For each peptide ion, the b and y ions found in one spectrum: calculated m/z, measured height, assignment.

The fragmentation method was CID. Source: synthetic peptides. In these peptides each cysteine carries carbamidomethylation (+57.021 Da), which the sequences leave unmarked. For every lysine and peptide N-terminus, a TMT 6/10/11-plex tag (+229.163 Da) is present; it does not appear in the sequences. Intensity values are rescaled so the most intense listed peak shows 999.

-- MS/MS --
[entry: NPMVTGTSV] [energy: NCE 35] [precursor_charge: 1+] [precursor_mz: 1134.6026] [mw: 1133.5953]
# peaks
mz:344.21 int:190 [b1]
mz:441.27 int:110 [b2]
mz:464.24 int:40 [y5]
mz:563.30 int:10 [y6]
mz:572.31 int:549 [b3]
mz:671.37 int:999 [b4]
mz:772.42 int:639 [b5]
mz:791.40 int:490 [y8]
mz:829.44 int:290 [b6]
mz:930.49 int:889 [b7]
mz:1017.52 int:480 [b8]

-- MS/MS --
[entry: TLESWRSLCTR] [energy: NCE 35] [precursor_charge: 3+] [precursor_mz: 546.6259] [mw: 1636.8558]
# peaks
mz:175.12 int:60 [y1]
mz:276.17 int:30 [y2]
mz:331.22 int:80 [b1]
mz:396.71 int:20 [y6 2+]
mz:436.20 int:120 [y3]
mz:444.30 int:170 [b2]
mz:489.75 int:190 [y7 2+]
mz:501.78 int:200 [b6 2+]
mz:533.27 int:999 [y8 2+]
mz:573.34 int:739 [b3]
mz:597.79 int:30 [y9 2+]
mz:601.84 int:240 [b8 2+]
mz:636.31 int:460 [y5]
mz:654.33 int:130 [y10 2+]
mz:660.38 int:280 [b4]
mz:681.86 int:310 [b9 2+]
mz:732.38 int:260 [b10 2+]
mz:846.46 int:60 [b5]

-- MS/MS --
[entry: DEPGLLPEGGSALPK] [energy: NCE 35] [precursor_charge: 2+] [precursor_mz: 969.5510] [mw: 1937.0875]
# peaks
mz:345.20 int:130 [b1]
mz:376.28 int:80 [y1]
mz:473.33 int:719 [y2]
mz:474.24 int:370 [b2]
mz:571.29 int:20 [b3]
mz:586.41 int:80 [y3]
mz:628.31 int:100 [b4]
mz:657.45 int:40 [y4]
mz:741.40 int:500 [b5]
mz:744.48 int:40 [y5]
mz:797.46 int:20 [y14 2+]
mz:801.50 int:50 [y6]
mz:854.48 int:879 [b6]
mz:858.52 int:210 [y7]
mz:951.53 int:60 [b7]
mz:987.57 int:20 [y8]
mz:1080.58 int:140 [b8]
mz:1084.62 int:999 [y9]
mz:1137.60 int:30 [b9]
mz:1194.62 int:30 [b10]
mz:1197.70 int:190 [y10]
mz:1281.65 int:40 [b11]
mz:1310.79 int:30 [y11]
mz:1352.69 int:120 [b12]
mz:1367.81 int:30 [y12]
mz:1464.86 int:300 [y13]
mz:1465.77 int:569 [b13]
mz:1593.90 int:50 [y14]

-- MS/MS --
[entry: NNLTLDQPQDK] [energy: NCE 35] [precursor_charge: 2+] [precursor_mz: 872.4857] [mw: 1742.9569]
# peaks
mz:344.21 int:40 [b1]
mz:376.28 int:430 [y1]
mz:458.26 int:90 [b2]
mz:491.30 int:60 [y2]
mz:571.34 int:140 [b3]
mz:619.36 int:30 [y3]
mz:672.39 int:160 [b4]
mz:716.41 int:420 [y4]
mz:785.47 int:110 [b5]
mz:844.47 int:430 [y5]
mz:900.50 int:999 [b6]
mz:959.50 int:120 [y6]
mz:1028.56 int:290 [b7]
mz:1072.58 int:90 [y7]
mz:1173.63 int:140 [y8]
mz:1253.67 int:30 [b9]
mz:1286.72 int:40 [y9]
mz:1368.70 int:300 [b10]
mz:1400.76 int:30 [y10]

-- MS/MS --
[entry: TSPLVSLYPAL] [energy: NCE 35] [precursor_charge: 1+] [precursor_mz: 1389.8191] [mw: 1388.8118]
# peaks
mz:418.25 int:10 [b2]
mz:628.39 int:70 [b4]
mz:727.46 int:160 [b5]
mz:814.49 int:140 [b6]
mz:927.57 int:330 [b7]
mz:972.58 int:10 [y9]
mz:1090.63 int:999 [b8]
mz:1187.69 int:20 [b9]
mz:1258.72 int:90 [b10]

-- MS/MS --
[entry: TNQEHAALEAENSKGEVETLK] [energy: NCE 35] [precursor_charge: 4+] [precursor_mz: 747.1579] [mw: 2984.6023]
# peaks
mz:295.71 int:20 [y3 2+]
mz:331.22 int:50 [b1]
mz:360.23 int:40 [y4 2+]
mz:376.28 int:559 [y1]
mz:409.76 int:20 [y5 2+]
mz:420.21 int:719 [b5 2+]
mz:445.26 int:30 [b2]
mz:454.62 int:10 [y8 3+]
mz:455.73 int:490 [b6 2+]
mz:483.63 int:30 [y9 3+]
mz:489.36 int:260 [y2]
mz:491.25 int:999 [b7 2+]
mz:502.79 int:20 [y7 2+]
mz:547.79 int:450 [b8 2+]
mz:564.66 int:30 [y11 3+]
mz:573.32 int:100 [b3]
mz:588.34 int:30 [y12 3+]
mz:590.41 int:450 [y3]
mz:612.31 int:839 [b9 2+]
mz:631.35 int:30 [y13 3+]
mz:647.83 int:509 [b10 2+]
mz:661.35 int:160 [b14 3+]
mz:669.05 int:60 [y14 3+]
mz:680.36 int:160 [b15 3+]
mz:681.42 int:250 [y8 2+]
mz:702.36 int:400 [b4]
mz:712.35 int:519 [b11 2+]
mz:716.40 int:70 [y16 3+]
mz:719.45 int:579 [y4]
mz:723.37 int:789 [b16 3+]
mz:724.94 int:420 [y9 2+]
mz:756.39 int:220 [b17 3+]
mz:762.09 int:70 [y17 3+]
mz:769.38 int:310 [b12 2+]
mz:781.96 int:460 [y10 2+]
mz:799.41 int:719 [b18 3+]
mz:805.10 int:20 [y18 3+]
mz:812.89 int:190 [b13 2+]
mz:818.52 int:260 [y5]
mz:833.09 int:539 [b19 3+]
mz:839.42 int:140 [b5]
mz:846.48 int:420 [y11 2+]
mz:847.79 int:50 [y19 3+]
mz:870.79 int:290 [b20 3+]
mz:882.00 int:779 [y12 2+]
mz:885.80 int:20 [y20 3+]
mz:910.46 int:20 [b6]
mz:946.52 int:819 [y13 2+]
mz:947.56 int:200 [y6]
mz:981.50 int:50 [b7]
mz:991.52 int:70 [b14 2+]
mz:1003.06 int:609 [y14 2+]
mz:1004.58 int:420 [y7]
mz:1020.03 int:30 [b15 2+]
mz:1038.58 int:699 [y15 2+]
mz:1074.10 int:320 [y16 2+]
mz:1084.55 int:140 [b16 2+]
mz:1094.58 int:20 [b8]
mz:1134.09 int:70 [b17 2+]
mz:1198.61 int:60 [b18 2+]
mz:1207.15 int:10 [y18 2+]
mz:1223.62 int:10 [b9]
mz:1249.13 int:10 [b19 2+]
mz:1423.70 int:10 [b11]

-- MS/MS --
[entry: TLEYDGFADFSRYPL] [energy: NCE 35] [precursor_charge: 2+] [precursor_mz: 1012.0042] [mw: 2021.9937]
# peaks
mz:331.22 int:25 [b1]
mz:392.22 int:12 [y3]
mz:444.30 int:62 [b2]
mz:484.75 int:12 [y8 2+]
mz:573.34 int:111 [b3]
mz:586.79 int:12 [y10 2+]
mz:635.35 int:25 [y5]
mz:644.30 int:25 [y11 2+]
mz:725.84 int:37 [y12 2+]
mz:736.41 int:74 [b4]
mz:782.42 int:395 [y6]
mz:790.36 int:49 [y13 2+]
mz:816.40 int:345 [b12 2+]
mz:846.90 int:49 [y14 2+]
mz:851.43 int:654 [b5]
mz:897.45 int:222 [y7]
mz:908.46 int:62 [b6]
mz:946.46 int:999 [b14 2+]
mz:968.48 int:173 [y8]
mz:1055.52 int:25 [b7]
mz:1115.55 int:25 [y9]
mz:1126.56 int:25 [b8]
mz:1172.57 int:579 [y10]
mz:1241.59 int:222 [b9]
mz:1287.60 int:86 [y11]
mz:1388.66 int:25 [b10]
mz:1450.66 int:62 [y12]
mz:1475.69 int:12 [b11]
mz:1579.71 int:25 [y13]
mz:1794.85 int:12 [b13]

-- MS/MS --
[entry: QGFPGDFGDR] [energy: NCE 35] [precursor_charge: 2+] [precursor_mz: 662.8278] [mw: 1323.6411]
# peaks
mz:358.23 int:80 [b1]
mz:415.25 int:60 [b2]
mz:494.24 int:999 [y4]
mz:562.32 int:300 [b3]
mz:609.26 int:10 [y5]
mz:716.39 int:20 [b5]
mz:763.34 int:160 [y7]
mz:831.42 int:979 [b6]
mz:910.41 int:20 [y8]
mz:967.43 int:130 [y9]
mz:978.49 int:30 [b7]
mz:1035.51 int:10 [b8]
mz:1150.54 int:180 [b9]